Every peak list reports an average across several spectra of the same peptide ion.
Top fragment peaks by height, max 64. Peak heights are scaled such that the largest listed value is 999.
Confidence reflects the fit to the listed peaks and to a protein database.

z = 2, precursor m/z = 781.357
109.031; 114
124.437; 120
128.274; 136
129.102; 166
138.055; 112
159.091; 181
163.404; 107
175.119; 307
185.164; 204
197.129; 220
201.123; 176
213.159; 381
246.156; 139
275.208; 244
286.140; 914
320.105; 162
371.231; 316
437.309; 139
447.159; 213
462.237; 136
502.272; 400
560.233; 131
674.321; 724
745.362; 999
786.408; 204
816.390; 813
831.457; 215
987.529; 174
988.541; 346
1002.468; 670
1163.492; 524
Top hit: IGDLC[Carboxymethyl]WAAGDQQAR 99%
PTMs: carboxymethylation on C5
Chemical formula: C65H100N20O23S
Share of listed intensity explained: 62%
Protein match: Pyruvate dehydrogenase E1 component (aceE, P0AFG8)
Protein's organism: Escherichia coli
Fragment matches:
109.031; 114 ?
124.437; 120 ?
128.274; 136 ?
129.102; 166 ?
138.055; 112 ?
159.091; 181 Imm-W
163.404; 107 ?
175.119; 307 y1
185.164; 204 ?
197.129; 220 ?
201.123; 176 ?
213.159; 381 ?
246.156; 139 y2
275.208; 244 ?
286.140; 914 b3
320.105; 162 ?
371.231; 316 ?
437.309; 139 ?
447.159; 213 internal GDLC[Carboxymethyl]
462.237; 136 ?
502.272; 400 y4
560.233; 131 b5
674.321; 724 y6
745.362; 999 y7
786.408; 204 ?
816.390; 813 y8
831.457; 215 ?
987.529; 174 ?
988.541; 346 ?
1002.468; 670 y9
1163.492; 524 y10

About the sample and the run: Biological source: Escherichia coli. These are HCD spectra.